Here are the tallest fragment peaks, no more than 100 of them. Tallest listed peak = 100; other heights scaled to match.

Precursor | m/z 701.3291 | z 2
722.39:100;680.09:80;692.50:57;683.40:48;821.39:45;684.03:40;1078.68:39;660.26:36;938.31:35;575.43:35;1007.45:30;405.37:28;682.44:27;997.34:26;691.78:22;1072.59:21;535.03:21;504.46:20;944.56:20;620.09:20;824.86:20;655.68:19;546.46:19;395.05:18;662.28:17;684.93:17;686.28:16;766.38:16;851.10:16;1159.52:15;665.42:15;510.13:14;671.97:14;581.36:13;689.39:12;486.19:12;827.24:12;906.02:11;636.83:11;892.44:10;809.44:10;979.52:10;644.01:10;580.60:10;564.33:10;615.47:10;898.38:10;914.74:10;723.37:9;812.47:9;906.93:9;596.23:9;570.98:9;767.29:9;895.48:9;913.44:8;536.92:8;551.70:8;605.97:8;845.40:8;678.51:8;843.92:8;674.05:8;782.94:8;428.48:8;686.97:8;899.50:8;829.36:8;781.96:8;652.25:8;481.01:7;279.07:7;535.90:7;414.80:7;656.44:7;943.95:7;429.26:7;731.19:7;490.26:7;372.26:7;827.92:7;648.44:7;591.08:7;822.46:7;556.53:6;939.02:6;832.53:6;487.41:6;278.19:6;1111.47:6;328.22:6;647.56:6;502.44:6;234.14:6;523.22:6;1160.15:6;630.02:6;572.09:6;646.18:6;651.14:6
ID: C(+57.02)YADAVFAVNGSK (prob. 99%)
Chemical formula: C61H92N16O20S
Calculated mass: 1400.6395 Da
Share of listed intensity explained: 41%
Cleavages seen: 10 of 12
Residues whose order the peaks leave open: C1-Y2, S12-K13
Fragment annotation:
mz,ion
234.14,y2
395.05,b3
405.37,y4
486.19,y5-H2O
504.46,y10 2+ or y5
510.13,b4
575.43,y6
581.36,b5
652.25,a6
662.28,b6-H2O
680.09,b6
692.50,precursor-H2O 2+
722.39,y7
723.37,y7 M+1
809.44,b7-H2O
821.39,y8
822.46,y8 M+1
827.24,b7
892.44,y9
898.38,b8
979.52,b9-H2O
997.34,b9
1007.45,y10
1078.68,y11
1111.47,b10

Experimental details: Sample origin: Verticillium longisporum. The sample: strain: Vl43; material: culture supernatant (exoproteome); medium: simulated xylem medium; time: 4 days in test medium after 4 days pre-culture. Digested with trypsin. Spectra from LTQ Orbitrap Velos, fragmentation method CID. The fragment scans are low resolution (about ±0.5 m/z).